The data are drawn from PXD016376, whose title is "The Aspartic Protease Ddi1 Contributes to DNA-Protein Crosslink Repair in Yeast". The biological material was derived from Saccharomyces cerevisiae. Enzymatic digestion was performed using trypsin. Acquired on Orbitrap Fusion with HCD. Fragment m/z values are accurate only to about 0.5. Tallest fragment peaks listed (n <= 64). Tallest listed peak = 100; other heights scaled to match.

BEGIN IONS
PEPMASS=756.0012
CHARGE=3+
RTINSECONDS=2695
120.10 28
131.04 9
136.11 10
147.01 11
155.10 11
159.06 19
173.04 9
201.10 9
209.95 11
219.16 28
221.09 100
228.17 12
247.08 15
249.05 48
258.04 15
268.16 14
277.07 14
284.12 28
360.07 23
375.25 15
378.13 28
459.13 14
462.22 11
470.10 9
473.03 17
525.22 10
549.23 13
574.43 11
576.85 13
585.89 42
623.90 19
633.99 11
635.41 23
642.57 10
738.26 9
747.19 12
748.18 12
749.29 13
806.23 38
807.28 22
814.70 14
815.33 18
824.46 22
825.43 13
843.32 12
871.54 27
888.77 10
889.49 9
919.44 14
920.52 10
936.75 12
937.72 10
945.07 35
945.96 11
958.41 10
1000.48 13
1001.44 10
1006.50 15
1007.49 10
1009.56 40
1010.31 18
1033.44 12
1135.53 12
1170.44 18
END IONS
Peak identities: {"147.01": "y1 +K", "284.12": "y2 +H", "843.32": "y7", "958.41": "y8 +D", "1170.44": "y10 +PD", "585.89": "y10++", "635.41": "y11++ +V", "815.33": "y14++ +DED", "871.54": "y15++ +L", "945.07": "y16++ +F", "1009.56": "y17++ +E", "249.05": "b2 +TF", "378.13": "b3 +E", "525.22": "b4 +F", "738.26": "y6-H2O", "360.07": "b3-H2O", "221.09": "a2", "120.10": "F immonium"}
Proposed sequence: TFEFLDEDVPDDSSNRDHK (0.99)
Theoretical neutral mass: 2264.9822 Da
Taxon: Saccharomyces cerevisiae
Order not fixed by the main ion series: T1-F2, D6-D8, P10-D11, S13-D17